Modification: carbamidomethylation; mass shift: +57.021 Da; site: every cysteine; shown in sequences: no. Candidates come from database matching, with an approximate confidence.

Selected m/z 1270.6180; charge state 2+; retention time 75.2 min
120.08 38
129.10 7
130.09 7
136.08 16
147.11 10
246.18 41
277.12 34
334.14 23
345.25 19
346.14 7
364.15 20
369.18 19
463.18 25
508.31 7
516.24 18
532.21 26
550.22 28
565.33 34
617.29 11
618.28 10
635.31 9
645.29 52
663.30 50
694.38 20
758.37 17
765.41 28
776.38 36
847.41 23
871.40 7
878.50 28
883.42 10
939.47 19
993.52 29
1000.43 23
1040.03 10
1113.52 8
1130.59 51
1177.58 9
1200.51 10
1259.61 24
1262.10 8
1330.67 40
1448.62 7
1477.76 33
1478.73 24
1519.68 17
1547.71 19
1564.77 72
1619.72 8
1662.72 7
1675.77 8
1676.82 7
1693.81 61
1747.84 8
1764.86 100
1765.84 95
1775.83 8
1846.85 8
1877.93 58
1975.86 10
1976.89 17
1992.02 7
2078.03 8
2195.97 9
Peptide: ADFESLLAESFAEHDLAEGYVVK - 99%
Monoisotopic mass: 2539.2118 Da
Precursor error: +3.8 ppm
Matched intensity: 80%
Bonds covered: 21 of 22
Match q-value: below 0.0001
Protein: 30S ribosomal protein S1 (rpsA, Q57FY6)
Residues: 9-31
Order not shown by the fragments: A1-D2
Fragment matches: 120.08: imm. F; 129.10: y1-H2O; 130.09: y1-NH3; 136.08: imm. Y; 147.11: y1; 246.18: y2; 277.12: int(FE); 334.14: b3; 345.25: y3; 346.14: int(FES-H2O); 364.15: int(FES); 463.18: b4; 508.31: y4; 532.21: b5-H2O; 550.22: b5; 565.33: y5; 635.31: a6; 645.29: b6-H2O; 663.30: b6; 694.38: y6; 758.37: b7-H2O; 765.41: y7; 776.38: b7; 847.41: b8; 878.50: y8; 939.47: y17++; 993.52: y9; 1130.59: y10; 1177.58: y21++; 1259.61: y11; 1262.10: precursor-NH3++; 1330.67: y12; 1477.76: y13; 1547.71: b14; 1564.77: y14; 1662.72: b15; 1675.77: y15-H2O; 1693.81: y15; 1747.84: y16-NH3; 1764.86: y16; 1775.83: b16; 1846.85: b17; 1877.93: y17; 1975.86: b18; 2078.03: y19; 2195.97: b20

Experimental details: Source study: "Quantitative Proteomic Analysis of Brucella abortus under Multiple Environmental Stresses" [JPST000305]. The origin of the sample is Brucella abortus. Sample details: strain: 104-M; material: cells. The protease used was trypsin. For these measurements the instrument was Q Exactive.